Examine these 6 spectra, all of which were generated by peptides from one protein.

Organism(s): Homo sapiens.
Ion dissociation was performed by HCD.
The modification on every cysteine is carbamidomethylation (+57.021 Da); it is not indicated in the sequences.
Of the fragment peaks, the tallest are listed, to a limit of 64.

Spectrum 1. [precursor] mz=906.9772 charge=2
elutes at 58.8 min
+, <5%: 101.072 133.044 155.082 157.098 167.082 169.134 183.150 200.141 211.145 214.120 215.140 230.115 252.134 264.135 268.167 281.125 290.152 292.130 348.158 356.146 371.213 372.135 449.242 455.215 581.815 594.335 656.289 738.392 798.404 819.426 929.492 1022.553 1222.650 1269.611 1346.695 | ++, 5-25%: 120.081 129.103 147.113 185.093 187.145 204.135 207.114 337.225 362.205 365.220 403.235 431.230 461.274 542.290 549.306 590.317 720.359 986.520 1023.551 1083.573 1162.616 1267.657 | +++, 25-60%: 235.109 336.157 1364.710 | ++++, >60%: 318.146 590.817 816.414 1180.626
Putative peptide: SFTIPSPPGIPEEVGTGK, probability 0.99
Matched peaks: 120.081 -> immonium F, 129.103 -> y1-H2O, 147.113 -> y1, 155.082 -> internal PG, 157.098 -> internal VG, 167.082 -> internal PS-H2O, 183.150 -> internal IP-CO, 185.093 -> internal PS, 187.145 -> internal TI-CO, 204.135 -> y2, 207.114 -> a2, 211.145 -> internal IP, 215.140 -> internal TI, 235.109 -> b2, 252.134 -> internal PPG, 268.167 -> internal PGI, 318.146 -> b3-H2O, 336.157 -> b3, 356.146 -> internal PEE, 362.205 -> y4, 365.220 -> internal PPGI, 431.230 -> b4-H2O, 449.242 -> b4, 455.215 -> internal PEEV, 461.274 -> y5, 542.290 -> y11 2+, 549.306 -> internal PSPPGI, 581.815 -> y12-H2O 2+, 590.317 -> y6, 590.817 -> y12 2+, 798.404 -> y8-H2O, 816.414 -> y8, 929.492 -> y9, 986.520 -> y10, 1083.573 -> y11, 1162.616 -> y12-H2O, 1180.626 -> y12, 1267.657 -> y13, 1346.695 -> y14-H2O, 1364.710 -> y14

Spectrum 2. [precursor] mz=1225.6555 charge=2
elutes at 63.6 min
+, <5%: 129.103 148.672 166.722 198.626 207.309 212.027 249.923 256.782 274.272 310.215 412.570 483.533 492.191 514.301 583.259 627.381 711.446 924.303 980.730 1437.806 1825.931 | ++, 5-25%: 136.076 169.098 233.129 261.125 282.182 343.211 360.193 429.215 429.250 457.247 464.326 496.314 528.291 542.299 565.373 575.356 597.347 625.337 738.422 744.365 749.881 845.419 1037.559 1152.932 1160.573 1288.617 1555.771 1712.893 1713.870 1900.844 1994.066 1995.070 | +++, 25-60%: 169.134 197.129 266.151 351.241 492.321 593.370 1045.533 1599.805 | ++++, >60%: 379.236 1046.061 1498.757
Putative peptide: PVYPPAIITPLQDTVTSEGQPAR, probability 0.99
Matched peaks: 136.076 -> immonium Y, 169.098 -> internal PA, 169.134 -> a2, 197.129 -> b2, 233.129 -> internal YP-CO, 261.125 -> internal YP, 266.151 -> internal PPA, 282.182 -> internal PAI, 343.211 -> y3, 360.193 -> b3, 379.236 -> internal PPAI, 429.215 -> internal YPPA, 429.250 -> a4, 457.247 -> b4, 492.321 -> internal PPAII, 496.314 -> internal PAIIT, 528.291 -> y5, 593.370 -> internal PPAIIT, 597.347 -> a6, 625.337 -> b6, 738.422 -> b7, 744.365 -> y7, 749.881 -> y14 2+, 845.419 -> y8, 1045.533 -> y10, 1046.061 -> y20 2+, 1288.617 -> y12, 1498.757 -> y14, 1599.805 -> y15, 1712.893 -> y16, 1994.066 -> y19, 1995.070 -> y19 13C

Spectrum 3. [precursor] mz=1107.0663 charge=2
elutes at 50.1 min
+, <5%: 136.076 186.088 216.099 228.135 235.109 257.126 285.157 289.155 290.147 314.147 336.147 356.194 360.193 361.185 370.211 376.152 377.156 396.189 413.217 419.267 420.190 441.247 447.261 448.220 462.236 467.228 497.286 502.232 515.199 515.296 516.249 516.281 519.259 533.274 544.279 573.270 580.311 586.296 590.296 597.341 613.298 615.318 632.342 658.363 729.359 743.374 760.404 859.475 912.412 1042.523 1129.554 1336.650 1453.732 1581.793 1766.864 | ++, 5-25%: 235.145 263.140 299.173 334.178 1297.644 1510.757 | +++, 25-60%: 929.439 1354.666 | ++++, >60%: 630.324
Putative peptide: VYAINAAGVGPASLPSDPATARD, probability 0.99
Matched peaks: 136.076 -> immonium Y, 186.088 -> internal NA, 228.135 -> internal IN, 235.109 -> internal YA, 235.145 -> a2, 257.126 -> internal NAA, 263.140 -> b2, 285.157 -> internal AGVG, 290.147 -> y2, 299.173 -> internal AIN, 314.147 -> internal NAAG, 334.178 -> b3, 361.185 -> y3, 370.211 -> internal AINA, 419.267 -> a4, 447.261 -> b4, 462.236 -> y4, 497.286 -> internal PATAR, 516.249 -> y5-NH3, 533.274 -> y5, 544.279 -> b5-NH3, 613.298 -> y6-NH3, 615.318 -> b6-NH3, 630.324 -> y6, 632.342 -> b6, 743.374 -> b8-NH3, 760.404 -> b8, 859.475 -> b9, 912.412 -> y9-NH3, 929.439 -> y9, 1042.523 -> y10, 1129.554 -> y11, 1297.644 -> y13, 1336.650 -> y14-H2O, 1354.666 -> y14, 1453.732 -> y15, 1510.757 -> y16, 1581.793 -> y17, 1766.864 -> y19

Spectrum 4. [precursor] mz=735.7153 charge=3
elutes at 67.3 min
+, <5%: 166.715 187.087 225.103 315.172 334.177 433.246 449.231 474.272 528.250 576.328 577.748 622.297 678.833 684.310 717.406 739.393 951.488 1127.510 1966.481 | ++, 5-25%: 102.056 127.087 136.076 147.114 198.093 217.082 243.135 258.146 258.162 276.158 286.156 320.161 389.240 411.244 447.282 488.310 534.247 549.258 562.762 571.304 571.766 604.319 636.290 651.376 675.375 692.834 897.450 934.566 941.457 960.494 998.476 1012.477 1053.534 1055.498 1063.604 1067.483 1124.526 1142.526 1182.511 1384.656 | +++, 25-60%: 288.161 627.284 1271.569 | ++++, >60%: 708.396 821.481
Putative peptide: VWERPASDGGSEILGYVLEK, probability 0.99
Matched peaks: 102.056 -> immonium E, 136.076 -> immonium Y, 147.114 -> y1, 217.082 -> internal SE, 243.135 -> internal EI, 258.146 -> y2-H2O, 258.162 -> a2, 276.158 -> y2, 286.156 -> b2, 320.161 -> internal GYV, 334.177 -> internal LGY, 389.240 -> y3, 411.244 -> y7 2+, 433.246 -> internal LGYV, 488.310 -> y4, 528.250 -> b10 2+, 562.762 -> b11-H2O 2+, 571.304 -> b4, 571.766 -> b11 2+, 627.284 -> b12-H2O 2+, 636.290 -> b12 2+, 651.376 -> y5, 684.310 -> b13-NH3 2+, 692.834 -> b13 2+, 708.396 -> y6, 739.393 -> b6, 821.481 -> y7, 934.566 -> y8, 941.457 -> b8, 951.488 -> y18-H2O 2+, 960.494 -> y18 2+, 998.476 -> b9, 1053.534 -> y19 2+, 1055.498 -> b10, 1063.604 -> y9, 1124.526 -> b11-H2O, 1142.526 -> b11, 1271.569 -> b12, 1384.656 -> b13

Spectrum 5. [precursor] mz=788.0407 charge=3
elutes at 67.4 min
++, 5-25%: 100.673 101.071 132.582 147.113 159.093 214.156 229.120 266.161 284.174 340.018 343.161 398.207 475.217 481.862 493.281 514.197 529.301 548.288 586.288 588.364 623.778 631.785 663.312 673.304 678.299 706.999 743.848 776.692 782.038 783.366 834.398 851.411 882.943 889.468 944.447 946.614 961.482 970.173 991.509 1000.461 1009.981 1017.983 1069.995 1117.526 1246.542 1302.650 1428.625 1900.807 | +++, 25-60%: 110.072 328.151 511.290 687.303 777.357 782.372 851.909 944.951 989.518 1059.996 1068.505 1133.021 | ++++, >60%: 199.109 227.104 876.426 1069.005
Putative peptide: PETFWFHDGQQIVNDYTHK, probability 0.99
Matched peaks: 101.071 -> immonium Q, 110.072 -> immonium H, 147.113 -> y1, 159.093 -> immonium W, 199.109 -> a2, 227.104 -> b2, 266.161 -> y2-H2O, 284.174 -> y2, 328.151 -> b3, 475.217 -> b4, 548.288 -> y4, 663.312 -> y5, 678.299 -> b11-H2O 2+, 687.303 -> b11 2+, 743.848 -> b12 2+, 777.357 -> y6, 782.038 -> p-H2O 3+, 782.372 -> p-H2O 3+ 13C, 851.411 -> y14 2+, 876.426 -> y7, 944.447 -> y15 2+, 944.951 -> y15 2+ 13C, 989.518 -> y8, 1017.983 -> y16 2+, 1059.996 -> y17-NH3 2+, 1068.505 -> y17 2+, 1069.005 -> y17 2+ 13C, 1133.021 -> y18 2+, 1302.650 -> y11

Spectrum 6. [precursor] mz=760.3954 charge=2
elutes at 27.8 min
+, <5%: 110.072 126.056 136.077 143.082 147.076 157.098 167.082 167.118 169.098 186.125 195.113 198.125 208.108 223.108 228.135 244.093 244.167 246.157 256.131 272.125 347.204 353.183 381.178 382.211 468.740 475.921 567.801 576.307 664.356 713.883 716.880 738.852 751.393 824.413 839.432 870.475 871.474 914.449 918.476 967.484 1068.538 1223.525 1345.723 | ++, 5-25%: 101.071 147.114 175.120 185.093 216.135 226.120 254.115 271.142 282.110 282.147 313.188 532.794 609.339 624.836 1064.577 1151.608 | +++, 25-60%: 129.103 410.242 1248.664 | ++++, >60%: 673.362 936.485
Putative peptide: SSPPSKPTEYVTAR, probability 0.99
Matched peaks: 136.077 -> immonium Y, 147.076 -> a2, 157.098 -> internal SP-CO, 167.082 -> internal SP-H2O, 167.118 -> internal PP-CO, 175.120 -> y1, 185.093 -> internal SP, 195.113 -> internal PP, 198.125 -> internal SK-H2O, 216.135 -> internal SK, 246.157 -> y2, 254.115 -> b3-H2O, 272.125 -> b3, 282.147 -> internal SPP, 313.188 -> internal PSK, 347.204 -> y3, 410.242 -> internal PPSK, 468.740 -> y8 2+, 532.794 -> y9 2+, 567.801 -> y10-NH3 2+, 576.307 -> y10 2+, 609.339 -> y5, 624.836 -> y11 2+, 664.356 -> y12-H2O 2+, 673.362 -> y12 2+, 716.880 -> y13 2+, 751.393 -> p-H2O 2+, 839.432 -> y7, 918.476 -> y8-H2O, 936.485 -> y8, 1064.577 -> y9, 1151.608 -> y10, 1248.664 -> y11, 1345.723 -> y12

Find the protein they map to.
Titin (TTN, Q8WZ42).